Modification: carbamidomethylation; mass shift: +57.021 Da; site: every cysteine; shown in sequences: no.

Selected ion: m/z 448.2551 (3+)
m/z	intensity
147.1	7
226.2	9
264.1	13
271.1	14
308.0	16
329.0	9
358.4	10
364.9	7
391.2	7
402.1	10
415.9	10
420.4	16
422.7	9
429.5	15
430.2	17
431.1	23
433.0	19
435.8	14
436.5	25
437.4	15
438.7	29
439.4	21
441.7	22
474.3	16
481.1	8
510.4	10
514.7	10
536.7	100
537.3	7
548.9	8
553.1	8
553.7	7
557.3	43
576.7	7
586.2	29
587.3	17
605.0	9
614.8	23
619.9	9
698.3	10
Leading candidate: NGVSQEIAQLKR [confident, 99%]
Elemental formula: C56H99N19O19
Mass error: +5.2 ppm
Share of listed intensity explained: 29%
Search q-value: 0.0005
Neutral mass: 1341.743 Da
Peak identities:
147.1	7	?
226.2	9	?
264.1	13	?
271.1	14	b3
308.0	16	?
329.0	9	?
358.4	10	b4 or y9+++
364.9	7	?
391.2	7	?
402.1	10	?
415.9	10	?
420.4	16	?
422.7	9	?
429.5	15	y7++
430.2	17	?
431.1	23	?
433.0	19	?
435.8	14	?
436.5	25	?
437.4	15	?
438.7	29	?
439.4	21	?
441.7	22	?
474.3	16	?
481.1	8	?
510.4	10	?
514.7	10	?
536.7	100	y9++
537.3	7	?
548.9	8	?
553.1	8	?
553.7	7	?
557.3	43	?
576.7	7	?
586.2	29	y10++
587.3	17	?
605.0	9	?
614.8	23	y11++
619.9	9	?
698.3	10	?

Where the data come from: The biological source of the sample is Trichococcus patagoniensis. The study examines cold adaptation in the psychrotolerant bacterium Trichococcus patagoniensis, which grows best at 30 °C but can grow below 0 °C and produces exopolysaccharide in the cold. Proteomes of cells grown at 0 °C and 30 °C were compared in quadruplicate cultures. Each sample was split into 4 gel slices, and the exopolysaccharide was characterised. Conditions of this sample: strain: DSM 18806T; material: cells; treatment: growth at 0 °C; extract: French press lysate, in-gel tryptic digest; fraction: gel slice c. Proteins were subjected to digestion with trypsin. These are CID spectra acquired on LTQ Orbitrap. Fragment masses are of low resolution, good to about 0.5 m/z.